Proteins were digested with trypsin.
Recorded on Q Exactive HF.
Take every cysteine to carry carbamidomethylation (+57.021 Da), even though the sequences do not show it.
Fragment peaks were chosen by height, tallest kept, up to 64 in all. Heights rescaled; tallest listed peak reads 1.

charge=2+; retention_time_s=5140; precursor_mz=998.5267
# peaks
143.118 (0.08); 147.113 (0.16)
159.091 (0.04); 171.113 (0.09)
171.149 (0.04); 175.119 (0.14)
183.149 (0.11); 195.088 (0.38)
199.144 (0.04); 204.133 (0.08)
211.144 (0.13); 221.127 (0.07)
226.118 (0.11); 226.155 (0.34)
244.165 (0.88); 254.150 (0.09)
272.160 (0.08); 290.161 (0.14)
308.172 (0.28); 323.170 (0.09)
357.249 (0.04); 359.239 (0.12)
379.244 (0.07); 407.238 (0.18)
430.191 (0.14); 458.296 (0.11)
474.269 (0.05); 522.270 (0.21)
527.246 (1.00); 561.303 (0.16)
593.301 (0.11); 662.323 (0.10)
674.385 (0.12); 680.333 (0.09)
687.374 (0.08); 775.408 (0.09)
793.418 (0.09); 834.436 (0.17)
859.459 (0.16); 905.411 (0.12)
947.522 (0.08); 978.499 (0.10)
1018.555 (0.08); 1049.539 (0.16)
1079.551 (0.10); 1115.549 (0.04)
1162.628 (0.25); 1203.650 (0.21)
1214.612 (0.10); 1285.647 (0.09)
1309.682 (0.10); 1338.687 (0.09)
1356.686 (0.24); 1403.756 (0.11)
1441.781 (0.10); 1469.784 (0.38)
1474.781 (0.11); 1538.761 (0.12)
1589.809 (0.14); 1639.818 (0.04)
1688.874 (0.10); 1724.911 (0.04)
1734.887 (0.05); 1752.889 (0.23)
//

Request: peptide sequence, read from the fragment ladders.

In neutral form, the 2+ precursor at m/z 998.5267 has a mass of 1995.039 Da.

y ions read from the C-terminal end; the starting point is water plus a proton (19.018):
y1 147.113: +128.095 = K
y2 244.165: +97.052 = P
y3 357.249: +113.084 = L/I
y4 458.296: +101.047 = T
y6 687.374: +229.078 = possibly D + N (order not shown)
y7 834.436: +147.062 = F
y8 947.522: +113.086 = L/I
y9 1018.555: +71.033 = A
y11 1203.650: +185.095 = possibly A + N, or G + Q (order not shown)
y13 1403.756: +200.106 = possibly L/I + S, or T + V (order not shown)
y14 1474.781: +71.025 = A
y15 1589.809: +115.028 = D
y16 1688.874: +99.065 = V
Remainder from the last y ion to MH+: 307.17 = an open gap

b series | from N-terminus | start H+ (1.007):
b2 195.088: +194.081 = possibly G + H (order not shown)
b3 308.172: +113.084 = L/I
b4 407.238: +99.066 = V
b5 522.270: +115.032 = D
b6 593.301: +71.031 = A
b7 680.333: +87.032 = S
b8 793.418: +113.085 = L/I
b10 978.499: +185.081 = possibly A + N, or G + Q (order not shown)
b11 1049.539: +71.040 = A
b12 1162.628: +113.089 = L/I
b13 1309.682: +147.054 = F
b15 1538.761: +229.079 = possibly D + N (order not shown)
b16 1639.818: +101.057 = T
b17 1752.889: +113.071 = L/I
Step from the final b ion to the whole peptide (MH+ - H2O): 225.15 = possibly K + P (order not shown)

Together the steps give [gap 194.081]LVDASL[gap 185.081]ALF[gap 229.079]TLPK, with each open stretch written as its mass. L is written for L/I.

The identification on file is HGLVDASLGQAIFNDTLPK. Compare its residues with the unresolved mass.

Gap 194.081 -> HG (194.080)
Gap 185.081 -> GQ (185.080)
Gap 229.079 -> ND (229.070)
The peptide's calculated mass is 1995.043 Da.

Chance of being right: 99%
Peaks accounted for: GL-CO internal = 143.118, y1+ = 147.113, GL internal = 171.113, LP-CO internal = 183.149, b2+ = 195.088, LP internal = 211.144, y2-H2O+ = 226.155, y2+ = 244.165, ASL-H2O internal = 254.150, ASL internal = 272.160, b3-H2O+ = 290.161, b3+ = 308.172, y3+ = 357.249, a4+ = 379.244, b4+ = 407.238, y4+ = 458.296, b5+ = 522.270, b6+ = 593.301, b7-H2O+ = 662.323, b7+ = 680.333, y6+ = 687.374, b8-H2O+ = 775.408, b8+ = 793.418, y7+ = 834.436, y8+ = 947.522, b10+ = 978.499, y9+ = 1018.555, b11+ = 1049.539, b12+ = 1162.628, y11+ = 1203.650, b13+ = 1309.682, y13+ = 1403.756, y14+ = 1474.781, b15+ = 1538.761, y15+ = 1589.809, b16+ = 1639.818, y16+ = 1688.874, b17-H2O+ = 1734.887, b17+ = 1752.889